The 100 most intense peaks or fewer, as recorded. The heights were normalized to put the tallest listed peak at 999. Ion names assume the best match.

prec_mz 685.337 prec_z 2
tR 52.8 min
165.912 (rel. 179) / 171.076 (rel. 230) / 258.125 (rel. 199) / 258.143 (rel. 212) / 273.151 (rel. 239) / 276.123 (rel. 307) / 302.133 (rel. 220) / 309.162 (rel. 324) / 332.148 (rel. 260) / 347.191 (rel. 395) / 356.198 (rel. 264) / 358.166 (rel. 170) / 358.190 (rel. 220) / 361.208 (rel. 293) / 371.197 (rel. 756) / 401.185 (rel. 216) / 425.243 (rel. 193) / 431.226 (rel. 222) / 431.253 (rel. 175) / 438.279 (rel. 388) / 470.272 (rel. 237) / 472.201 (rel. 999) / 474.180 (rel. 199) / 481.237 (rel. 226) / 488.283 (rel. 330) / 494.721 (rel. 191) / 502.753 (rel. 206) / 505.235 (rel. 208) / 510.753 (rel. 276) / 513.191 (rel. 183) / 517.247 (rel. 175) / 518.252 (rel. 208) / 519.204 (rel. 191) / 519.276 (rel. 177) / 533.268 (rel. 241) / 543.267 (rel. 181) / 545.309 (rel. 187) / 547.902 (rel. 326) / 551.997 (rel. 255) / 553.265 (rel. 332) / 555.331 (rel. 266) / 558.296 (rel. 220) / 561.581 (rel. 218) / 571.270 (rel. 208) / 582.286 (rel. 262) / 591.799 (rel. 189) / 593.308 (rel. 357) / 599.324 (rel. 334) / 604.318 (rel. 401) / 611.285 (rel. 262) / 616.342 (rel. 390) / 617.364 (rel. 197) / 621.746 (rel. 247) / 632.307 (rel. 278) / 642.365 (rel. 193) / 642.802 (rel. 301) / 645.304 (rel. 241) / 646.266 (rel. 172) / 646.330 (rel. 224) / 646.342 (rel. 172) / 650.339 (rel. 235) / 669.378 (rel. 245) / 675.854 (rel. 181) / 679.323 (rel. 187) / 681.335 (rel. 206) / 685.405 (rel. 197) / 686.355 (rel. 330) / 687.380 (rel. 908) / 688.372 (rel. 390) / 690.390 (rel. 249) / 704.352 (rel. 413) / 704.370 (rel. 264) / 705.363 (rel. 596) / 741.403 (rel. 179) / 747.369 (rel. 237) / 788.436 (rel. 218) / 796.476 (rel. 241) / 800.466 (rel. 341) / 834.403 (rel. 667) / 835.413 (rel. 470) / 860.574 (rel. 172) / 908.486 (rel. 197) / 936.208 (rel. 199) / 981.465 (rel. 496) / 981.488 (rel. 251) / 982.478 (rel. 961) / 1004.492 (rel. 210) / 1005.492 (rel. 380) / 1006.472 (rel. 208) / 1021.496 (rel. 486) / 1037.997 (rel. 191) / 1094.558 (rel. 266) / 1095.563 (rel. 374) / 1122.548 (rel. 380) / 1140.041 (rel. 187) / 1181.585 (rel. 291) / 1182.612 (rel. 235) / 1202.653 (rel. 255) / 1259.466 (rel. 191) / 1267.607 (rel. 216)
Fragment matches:
171.076	b2-H2O
276.123	b3
347.191	y3
371.197	b4-H2O
518.252	b5-H2O
533.268	y4
582.286	y10-H2O++
604.318	y5
705.363	y6
834.403	y7
835.413	y7 M+1
981.465	y8
1005.492	b9-H2O
1094.558	y9
1181.585	y10
Likeliest peptide: STSLFETAWEAK
Assignment confidence: 99%
Modified residues: none
Formula: C62H92N14O21
Cleavages seen: 8 of 11
Protein: Kinetochore-associated protein 1 (KNTC1, P50748)
Residues: 771-782
Order not fixed by the main ion series: S1-T2, E10-K12

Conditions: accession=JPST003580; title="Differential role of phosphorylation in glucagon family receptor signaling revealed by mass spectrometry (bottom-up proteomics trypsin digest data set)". The sample analysed here came from Homo sapiens. Digestion enzyme: trypsin.